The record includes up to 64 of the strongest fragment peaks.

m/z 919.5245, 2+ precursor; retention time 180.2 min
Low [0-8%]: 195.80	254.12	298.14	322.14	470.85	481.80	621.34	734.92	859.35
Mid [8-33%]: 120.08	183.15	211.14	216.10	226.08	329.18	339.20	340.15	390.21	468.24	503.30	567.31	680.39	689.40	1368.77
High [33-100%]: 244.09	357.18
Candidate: NELIPLQEVISVLGWK, probability 99%
Modifications: none
Precursor mass error: -0.3 ppm
Share of listed intensity explained: 82%
Bonds covered: 7 of 15
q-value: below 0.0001
Protein: TetR-family transcriptional regulator (PMI1179, B4ETR0)
Position in protein: 112-127
Peak annotations: y3 +GWK at 390.21; y4 +L at 503.30; y6 +SV at 689.40; b2 +NE at 244.09; b3 +L at 357.18; b5 +IP at 567.31; b6 +L at 680.39; b2-H2O at 226.08; b3-NH3 at 340.15; a2 at 216.10; a3 at 329.18; internal-IP-CO at 183.15; internal-IP at 211.14; internal-PLQ at 339.20; internal-PLQE at 468.24

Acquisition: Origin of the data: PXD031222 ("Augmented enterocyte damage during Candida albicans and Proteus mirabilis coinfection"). The study's record names Candida albicans and Proteus mirabilis HI4320. Conditions of this sample: strain: HI4320; medium: KBM cell culture medium; treatment: none (unconditioned medium); time: 5 h. Digestion protease: trypsin. Spectrometer: Q Exactive HF.